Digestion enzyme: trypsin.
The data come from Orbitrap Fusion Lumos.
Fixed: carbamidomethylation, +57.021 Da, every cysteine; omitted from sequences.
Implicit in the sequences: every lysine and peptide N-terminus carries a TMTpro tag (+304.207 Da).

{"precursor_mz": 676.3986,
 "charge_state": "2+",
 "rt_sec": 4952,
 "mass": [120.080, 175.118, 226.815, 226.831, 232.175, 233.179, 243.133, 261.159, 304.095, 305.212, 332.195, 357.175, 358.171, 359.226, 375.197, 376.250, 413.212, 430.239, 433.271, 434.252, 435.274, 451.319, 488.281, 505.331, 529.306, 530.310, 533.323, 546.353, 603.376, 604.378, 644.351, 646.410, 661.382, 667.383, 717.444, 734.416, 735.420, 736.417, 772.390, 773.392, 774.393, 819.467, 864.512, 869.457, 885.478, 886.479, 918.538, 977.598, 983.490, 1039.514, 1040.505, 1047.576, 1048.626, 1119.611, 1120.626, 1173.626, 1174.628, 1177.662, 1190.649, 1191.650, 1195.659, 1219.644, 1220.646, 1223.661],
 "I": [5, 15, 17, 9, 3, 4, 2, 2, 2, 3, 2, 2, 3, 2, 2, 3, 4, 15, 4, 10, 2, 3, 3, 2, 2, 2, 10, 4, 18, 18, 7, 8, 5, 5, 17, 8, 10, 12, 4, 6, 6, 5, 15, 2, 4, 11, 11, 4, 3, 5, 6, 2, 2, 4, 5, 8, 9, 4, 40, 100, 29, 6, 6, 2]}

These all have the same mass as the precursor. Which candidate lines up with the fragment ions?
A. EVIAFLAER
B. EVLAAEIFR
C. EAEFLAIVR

It is A, EVIAFLAER. Counting the matched b and y ions gives 12 for A, 9 for B and 4 for C.

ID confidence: firm
Peak annotations:
y1: 175.118
y3: 375.197
y4: 488.281
y7: 819.467
y8: 918.538
b1: 434.252
b2: 533.323
b3: 646.410
b4: 717.444
b5: 864.512
b6: 977.598
b7: 1048.626
y3-NH3: 358.171
a2: 505.331
internal-IAF: 332.195
Imm-F: 120.080
cleaved tag: 305.212